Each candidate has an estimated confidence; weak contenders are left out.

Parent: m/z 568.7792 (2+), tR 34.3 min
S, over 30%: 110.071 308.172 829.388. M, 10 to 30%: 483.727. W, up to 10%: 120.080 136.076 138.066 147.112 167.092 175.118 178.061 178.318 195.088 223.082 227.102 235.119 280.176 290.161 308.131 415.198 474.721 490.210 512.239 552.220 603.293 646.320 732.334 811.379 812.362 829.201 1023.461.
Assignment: IGHPELC[Nethylmaleimide]SR
Posterior probability: 0.99
Elemental formula: C48H77N15O15S
Calculated monoisotopic mass: 1135.5444 Da
Error: -0.5 ppm
Share of listed intensity explained: 94%
Backbone bonds with an ion: 7 of 8
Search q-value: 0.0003
Measured neutral mass: 1135.544 Da
Residues whose order the peaks leave open: C7-S8
Fragment ions: 175.118 = y(1), 490.210 = y(3), 603.293 = y(4), 732.334 = y(5), 829.388 = y(6), 415.198 = y(6)++, 483.727 = y(7)++, 1023.461 = y(8), 512.239 = y(8)++, 308.172 = b(3), 811.379 = y(6)-H2O, 812.362 = y(6)-NH3, 474.721 = y(7)-H2O++, 290.161 = b(3)-H2O, 280.176 = a(3), 167.092 = int. GH-CO, 195.088 = int. GH, 227.102 = int. PE, 235.119 = int. HP, 110.071 = immonium H

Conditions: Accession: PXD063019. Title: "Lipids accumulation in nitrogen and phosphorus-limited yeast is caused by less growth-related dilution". Species in the dataset: Yarrowia lipolytica and Rhodotorula toruloides. The sample: strain: IFO0880; material: cells; method: label-free data-dependent acquisition, Orbitrap Fusion Lumos. The protease here was trypsin. MS/MS fragmentation: HCD.